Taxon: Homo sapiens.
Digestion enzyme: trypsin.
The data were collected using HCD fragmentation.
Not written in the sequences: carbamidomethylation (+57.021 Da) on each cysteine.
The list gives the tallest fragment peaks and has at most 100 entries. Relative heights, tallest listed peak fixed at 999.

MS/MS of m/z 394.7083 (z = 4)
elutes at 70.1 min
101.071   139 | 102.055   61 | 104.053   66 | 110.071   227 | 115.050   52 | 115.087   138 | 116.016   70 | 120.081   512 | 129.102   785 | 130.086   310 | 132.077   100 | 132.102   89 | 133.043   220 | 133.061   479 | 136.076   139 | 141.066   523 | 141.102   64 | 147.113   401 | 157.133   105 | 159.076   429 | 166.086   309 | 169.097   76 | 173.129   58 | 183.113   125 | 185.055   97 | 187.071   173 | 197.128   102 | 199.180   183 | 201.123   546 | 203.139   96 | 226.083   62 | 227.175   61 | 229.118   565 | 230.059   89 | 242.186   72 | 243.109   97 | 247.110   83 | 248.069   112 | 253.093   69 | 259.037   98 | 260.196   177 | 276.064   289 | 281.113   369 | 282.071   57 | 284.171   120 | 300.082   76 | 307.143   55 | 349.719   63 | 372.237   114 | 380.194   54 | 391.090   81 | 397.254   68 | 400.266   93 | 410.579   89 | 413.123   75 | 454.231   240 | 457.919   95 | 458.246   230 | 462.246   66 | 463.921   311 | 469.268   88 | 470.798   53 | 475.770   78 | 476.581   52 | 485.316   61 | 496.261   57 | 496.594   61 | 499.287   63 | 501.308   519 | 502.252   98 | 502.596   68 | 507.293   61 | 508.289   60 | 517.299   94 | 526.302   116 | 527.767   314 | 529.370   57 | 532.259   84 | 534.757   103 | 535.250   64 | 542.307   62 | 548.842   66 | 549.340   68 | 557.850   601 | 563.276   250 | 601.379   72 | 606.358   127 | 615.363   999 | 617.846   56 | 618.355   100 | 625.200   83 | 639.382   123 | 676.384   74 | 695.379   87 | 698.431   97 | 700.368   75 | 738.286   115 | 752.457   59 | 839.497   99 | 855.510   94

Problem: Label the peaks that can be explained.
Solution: immonium Q = 101.071 | immonium E = 102.055 | y1-H2O = 129.102 | y1-NH3 = 130.086 | immonium C(cam) = 133.043 | y1 = 147.113 | a2 = 159.076 | b2 = 187.071 | y2-H2O = 242.186 | y2 = 260.196 | y9³⁺ = 372.237 | internal DCD = 391.090 | y10³⁺ = 410.579 | y11³⁺ = 463.921 | internal SRLK = 485.316 | y4-H2O = 499.287 | y8²⁺ = 501.308 | y4 = 517.299 | y9-H2O²⁺ = 548.842 | y9-NH3²⁺ = 549.340 | y9²⁺ = 557.850 | y10-H2O²⁺ = 606.358 | y10²⁺ = 615.363 | y11²⁺ = 695.379

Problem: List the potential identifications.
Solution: ADCDISRLKEQLK (high, 99%)